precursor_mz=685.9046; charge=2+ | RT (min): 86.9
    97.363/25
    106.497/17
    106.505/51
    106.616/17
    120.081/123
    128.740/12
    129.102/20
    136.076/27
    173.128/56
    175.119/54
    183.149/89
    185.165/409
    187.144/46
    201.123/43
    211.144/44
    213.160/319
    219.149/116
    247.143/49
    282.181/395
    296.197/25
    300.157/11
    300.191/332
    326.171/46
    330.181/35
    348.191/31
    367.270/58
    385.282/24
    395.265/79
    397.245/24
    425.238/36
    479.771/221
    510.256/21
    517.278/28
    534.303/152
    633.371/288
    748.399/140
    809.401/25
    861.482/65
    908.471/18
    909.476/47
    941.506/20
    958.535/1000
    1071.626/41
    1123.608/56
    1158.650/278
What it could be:
1. VISLPIDVPVYR - 99%
Elemental formula: C65H107N15O17
Mass error: -1.7 ppm
Matched intensity: 83%
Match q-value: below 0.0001
Protein match: ParB/Sulfiredoxin domain-containing protein (Pden_3840, A1B8R2)
Position in protein: 43-54
Fragment matches: 175.12 (y(1)); 534.30 (y(4)); 633.37 (y(5)); 748.40 (y(6)); 861.48 (y(7)); 958.54 (y(8)); 479.77 (y(8)²⁺); 1071.63 (y(9)); 1158.65 (y(10)); 213.16 (b(2)); 300.19 (b(3)); 517.28 (y(4)-NH3); 941.51 (y(8)-NH3); 282.18 (b(3)-H2O); 395.27 (b(4)-H2O); 185.17 (a(2)); 173.13 (internal IS-CO); 183.15 (internal LP-CO); 201.12 (internal IS); 211.14 (internal LP); 296.20 (internal VPV); 326.17 (internal PID); 425.24 (internal PIDV); 136.08 (imm Y)

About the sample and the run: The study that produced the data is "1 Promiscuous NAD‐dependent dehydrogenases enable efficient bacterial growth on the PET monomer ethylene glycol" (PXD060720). Organism of origin: Paracoccus denitrificans SD1. The digesting enzyme was trypsin. The fragmentation method was HCD, and the measurements were made on Orbitrap Exploris 480.